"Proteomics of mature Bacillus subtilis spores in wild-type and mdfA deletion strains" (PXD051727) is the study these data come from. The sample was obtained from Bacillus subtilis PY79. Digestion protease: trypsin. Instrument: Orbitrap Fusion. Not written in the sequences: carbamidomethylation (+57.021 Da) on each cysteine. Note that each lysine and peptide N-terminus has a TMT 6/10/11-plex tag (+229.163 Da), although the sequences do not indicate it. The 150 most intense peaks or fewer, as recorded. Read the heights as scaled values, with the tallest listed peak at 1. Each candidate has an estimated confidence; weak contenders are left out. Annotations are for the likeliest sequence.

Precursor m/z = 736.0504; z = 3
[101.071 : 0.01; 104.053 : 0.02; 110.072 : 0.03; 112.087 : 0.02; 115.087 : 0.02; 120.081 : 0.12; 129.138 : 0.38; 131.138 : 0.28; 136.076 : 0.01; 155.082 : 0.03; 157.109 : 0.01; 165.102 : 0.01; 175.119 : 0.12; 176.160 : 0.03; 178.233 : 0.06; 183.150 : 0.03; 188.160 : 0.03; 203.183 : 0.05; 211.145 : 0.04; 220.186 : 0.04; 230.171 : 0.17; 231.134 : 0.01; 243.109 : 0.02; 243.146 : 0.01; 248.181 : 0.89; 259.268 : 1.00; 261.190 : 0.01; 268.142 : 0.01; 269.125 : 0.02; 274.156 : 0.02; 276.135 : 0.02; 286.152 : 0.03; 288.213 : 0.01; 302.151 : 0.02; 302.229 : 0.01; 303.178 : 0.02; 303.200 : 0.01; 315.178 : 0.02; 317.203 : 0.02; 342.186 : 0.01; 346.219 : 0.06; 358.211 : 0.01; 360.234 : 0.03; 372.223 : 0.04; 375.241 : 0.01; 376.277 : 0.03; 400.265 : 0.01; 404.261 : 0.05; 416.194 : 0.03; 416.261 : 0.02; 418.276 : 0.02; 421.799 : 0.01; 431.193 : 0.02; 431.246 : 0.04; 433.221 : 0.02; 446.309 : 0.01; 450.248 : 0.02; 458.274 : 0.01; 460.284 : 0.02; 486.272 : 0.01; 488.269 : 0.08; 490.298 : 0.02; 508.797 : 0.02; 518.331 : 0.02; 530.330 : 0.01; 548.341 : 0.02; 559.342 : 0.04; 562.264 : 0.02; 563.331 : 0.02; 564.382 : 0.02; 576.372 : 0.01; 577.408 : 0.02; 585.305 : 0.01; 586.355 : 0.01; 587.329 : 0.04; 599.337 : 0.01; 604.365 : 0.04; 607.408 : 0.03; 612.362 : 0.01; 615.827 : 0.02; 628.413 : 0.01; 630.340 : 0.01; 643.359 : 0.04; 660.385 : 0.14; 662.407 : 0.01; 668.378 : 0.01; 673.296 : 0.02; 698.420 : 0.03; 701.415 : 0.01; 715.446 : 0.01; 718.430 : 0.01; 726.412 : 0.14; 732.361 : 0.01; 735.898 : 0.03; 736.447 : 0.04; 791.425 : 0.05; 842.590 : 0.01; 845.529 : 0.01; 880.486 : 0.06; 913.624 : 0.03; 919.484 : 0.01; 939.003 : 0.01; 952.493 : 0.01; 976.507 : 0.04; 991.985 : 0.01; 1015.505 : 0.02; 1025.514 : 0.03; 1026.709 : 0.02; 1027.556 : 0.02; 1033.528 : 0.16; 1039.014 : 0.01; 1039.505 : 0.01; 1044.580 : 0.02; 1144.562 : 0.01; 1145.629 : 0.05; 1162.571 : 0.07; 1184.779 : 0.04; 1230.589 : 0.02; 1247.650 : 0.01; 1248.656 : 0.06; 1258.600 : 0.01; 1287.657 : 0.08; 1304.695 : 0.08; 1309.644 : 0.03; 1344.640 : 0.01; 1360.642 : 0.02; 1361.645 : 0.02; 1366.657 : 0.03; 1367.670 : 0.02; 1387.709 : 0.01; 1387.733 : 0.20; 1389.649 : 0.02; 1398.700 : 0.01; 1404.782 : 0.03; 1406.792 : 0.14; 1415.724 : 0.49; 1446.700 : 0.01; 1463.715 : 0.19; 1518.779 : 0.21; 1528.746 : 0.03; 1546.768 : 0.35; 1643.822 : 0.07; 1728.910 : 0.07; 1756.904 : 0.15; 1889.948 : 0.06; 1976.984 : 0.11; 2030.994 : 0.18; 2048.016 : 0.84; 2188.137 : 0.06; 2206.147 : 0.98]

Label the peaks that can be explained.
175.12 y1 +R
303.18 y2 +Q
450.25 y3 +F
563.33 y4 +L
660.39 y5 +P
791.43 y6 +M
919.48 y7 +Q
976.51 y8 +G
1033.53 y9 +G
1162.57 y10 +E
1309.64 y11 +F
1366.66 y12 +G
1463.72 y13 +P
732.36 y13^2
1889.95 y18
317.20 b1 +S
431.25 b3 +GG
488.27 b4 +G
372.22 b6^2 +VR
1044.58 b9 +PGF
615.83 b11^2 +EG
1287.66 b12 +G
1415.72 b13 +Q
1546.77 b14 +M
1643.82 b15 +P
1756.90 b16 +L
952.49 b17^2 +F
157.11 y1-H2O
286.15 y2-NH3
433.22 y3-NH3
643.36 y5-NH3
1144.56 y10-H2O
1446.70 y13-NH3
726.41 b6-NH3
880.49 b8-NH3
1027.56 b9-NH3
1398.70 b13-NH3
1528.75 b14-H2O
1387.73 a13
1518.78 a14
1728.91 a16
2206.15 p
243.11 internal GGQ
302.15 internal PGF
342.19 internal MPL
358.21 internal PLF
431.19 internal PGFE
486.27 internal PLFQ
101.07 Q immonium
104.05 M immonium
112.09 R-NH3 immonium
120.08 F immonium
230.17 tag ion
129.14 reporter
131.14 reporter
1367.67 y12+i

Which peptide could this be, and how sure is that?
SGGGVRPGFEGGQMPLFQR
Certainty: very strong, 99%